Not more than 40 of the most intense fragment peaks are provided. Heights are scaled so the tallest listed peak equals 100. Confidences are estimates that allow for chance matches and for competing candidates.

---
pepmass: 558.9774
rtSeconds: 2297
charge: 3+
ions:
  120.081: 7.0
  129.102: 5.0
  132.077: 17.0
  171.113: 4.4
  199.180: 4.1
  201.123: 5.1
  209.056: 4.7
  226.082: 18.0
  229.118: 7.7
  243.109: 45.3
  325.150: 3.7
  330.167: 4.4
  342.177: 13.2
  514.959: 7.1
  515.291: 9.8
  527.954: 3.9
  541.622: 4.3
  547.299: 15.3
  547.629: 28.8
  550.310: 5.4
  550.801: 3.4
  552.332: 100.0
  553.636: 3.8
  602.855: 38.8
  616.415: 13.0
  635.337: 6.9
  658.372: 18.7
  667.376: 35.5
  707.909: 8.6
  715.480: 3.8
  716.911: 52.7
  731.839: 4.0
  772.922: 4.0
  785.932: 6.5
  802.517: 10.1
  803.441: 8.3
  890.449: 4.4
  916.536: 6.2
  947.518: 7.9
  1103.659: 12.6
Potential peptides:
#1 NQVETPGFSVSIKIR - 99%
Modifications: none | Formula: C74H123N21O23 | Theoretical neutral mass: 1673.9101 Da | Mass error: +0.2 ppm | Share of listed intensity explained: 71% | Order taken from the database: N1-Q2, P6-F8, S11-R15
Labelled peaks: 616.415 [y5+], 715.480 [y6+], 802.517 [y7+], 1103.659 [y10+], 552.332 [y10++], 602.855 [y11++], 667.376 [y12++], 716.911 [y13++], 243.109 [b2+], 342.177 [b3+], 658.372 [y12-H2O++], 707.909 [y13-H2O++], 226.082 [b2-NH3+], 325.150 [b3-NH3+], 201.123 [internal-SI], 229.118 [internal-VE], 330.167 [internal-VET], 120.081 [immonium F]

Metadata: Recorded for this sample: run type: standard. Fragmentation by HCD. Material: synthetic peptides.